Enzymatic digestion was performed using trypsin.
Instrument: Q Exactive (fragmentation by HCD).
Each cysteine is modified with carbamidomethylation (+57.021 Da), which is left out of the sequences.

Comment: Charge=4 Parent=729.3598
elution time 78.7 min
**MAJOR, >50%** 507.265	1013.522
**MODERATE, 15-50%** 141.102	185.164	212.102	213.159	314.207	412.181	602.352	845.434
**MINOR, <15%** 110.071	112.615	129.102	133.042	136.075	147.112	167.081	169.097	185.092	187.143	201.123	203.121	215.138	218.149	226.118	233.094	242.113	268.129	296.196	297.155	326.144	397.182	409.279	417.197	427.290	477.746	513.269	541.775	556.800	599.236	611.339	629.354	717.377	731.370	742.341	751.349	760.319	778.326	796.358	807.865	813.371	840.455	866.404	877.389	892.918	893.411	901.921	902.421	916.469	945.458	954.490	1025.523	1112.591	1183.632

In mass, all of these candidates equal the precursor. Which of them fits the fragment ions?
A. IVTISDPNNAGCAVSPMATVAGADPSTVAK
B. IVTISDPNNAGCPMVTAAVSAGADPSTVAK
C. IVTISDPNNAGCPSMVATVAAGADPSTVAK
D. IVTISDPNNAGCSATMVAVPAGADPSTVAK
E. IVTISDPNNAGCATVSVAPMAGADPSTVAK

D, that is, IVTISDPNNAGCSATMVAVPAGADPSTVAK. The matched b and y ions number 14 for A, 14 for B, 14 for C, 18 for D and 14 for E.

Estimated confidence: 99%
Explained peaks: 147.11: y1 +K; 218.15: y2 +A; 602.35: y6; 717.38: y7 +D; 845.43: y9 +GA; 916.47: y10 +A; 1013.52: y11 +P; 507.27: y11++; 1112.59: y12 +V; 556.80: y12++; 1183.63: y13 +A; 945.46: y20++; 213.16: b2 +IV; 314.21: b3 +T; 427.29: b4 +I; 629.35: b6 +SD; 954.49: b9 +PNN; 1025.52: b10 +A; 129.10: y1-H2O; 201.12: y2-NH3; 296.20: b3-H2O; 409.28: b4-H2O; 611.34: b6-H2O; 185.16: a2; 141.10: internal PA-CO; 167.08: internal PS-H2O; 169.10: internal PA; 185.09: internal PS; 187.14: internal TI-CO; 212.10: internal PN; 215.14: internal TI; 226.12: internal PAG; 233.09: internal TM; 297.16: internal PAGA; 326.14: internal PNN; 397.18: internal PNNA; 412.18: internal PAGAD; 417.20: internal TISD; 133.04: Imm-C(cam)